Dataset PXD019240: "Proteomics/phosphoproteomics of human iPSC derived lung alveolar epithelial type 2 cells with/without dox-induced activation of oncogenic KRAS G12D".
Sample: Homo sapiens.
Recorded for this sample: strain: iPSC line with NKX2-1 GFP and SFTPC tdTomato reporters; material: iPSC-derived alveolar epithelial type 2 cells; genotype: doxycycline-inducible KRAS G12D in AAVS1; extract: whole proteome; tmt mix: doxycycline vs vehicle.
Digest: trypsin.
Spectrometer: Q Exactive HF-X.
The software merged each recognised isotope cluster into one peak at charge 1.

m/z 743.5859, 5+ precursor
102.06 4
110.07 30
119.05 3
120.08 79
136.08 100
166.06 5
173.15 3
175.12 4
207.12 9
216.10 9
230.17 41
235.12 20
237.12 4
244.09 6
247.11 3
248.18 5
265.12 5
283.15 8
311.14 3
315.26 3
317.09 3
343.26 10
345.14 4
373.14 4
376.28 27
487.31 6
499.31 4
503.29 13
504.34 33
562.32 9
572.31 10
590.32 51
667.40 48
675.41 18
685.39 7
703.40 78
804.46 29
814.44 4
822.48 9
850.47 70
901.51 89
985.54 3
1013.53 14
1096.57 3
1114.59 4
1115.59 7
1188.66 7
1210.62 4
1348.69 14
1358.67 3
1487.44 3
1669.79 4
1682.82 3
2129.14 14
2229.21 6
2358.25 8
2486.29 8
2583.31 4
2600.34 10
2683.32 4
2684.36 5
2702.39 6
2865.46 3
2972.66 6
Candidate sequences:
  [+229.1629]-LC[+57.0215]SLFYTNEEVAK[+229.1629]NTHC[+57.0215]SSLPHYQK[+229.1629] (firm)
Modifications: a TMT 6/10/11-plex tag on the N-terminus, carbamidomethylation on C2, a TMT 6/10/11-plex tag on K13, carbamidomethylation on C17 and a TMT 6/10/11-plex tag on K25 | Elemental formula: C156[13C]12H260N39[15N]3O48S2 | Matched intensity: 92% | Bonds covered: 16 of 24 | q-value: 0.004 | From protein: Matrin-3 (MATR3, P43243) | Organism: Homo sapiens | Neutral mass: 3712.893 Da
Fragment annotation:
376.28 y1
504.34 y2
667.40 y3
804.46 y4
901.51 y5
1188.66 y8
1348.69 y9
2129.14 y14
2486.29 y17
2600.34 y18
343.26 b1
503.29 b2
590.32 b3
703.40 b4
850.47 b5
1013.53 b6
1114.59 b7
487.31 y2-17
1682.82 y12-18
2583.31 y18-17
2684.36 y19-17
572.31 b3-18
685.39 b4-18
1096.57 b7-18
1210.62 b8-18
2683.32 b19-17
315.26 a1
562.32 a3
675.41 a4
822.48 a5
985.54 a6
207.12 internal PH-28
216.10 internal TN
235.12 internal PH
237.12 internal YT-28
244.09 internal NE
247.11 internal YT-18
265.12 internal YT
283.15 internal FY-28
311.14 internal FY
345.14 internal TNE
373.14 internal NEE
102.06 imm(E)
110.07 imm(H)
120.08 imm(F)
136.08 imm(Y)
230.17 tag ion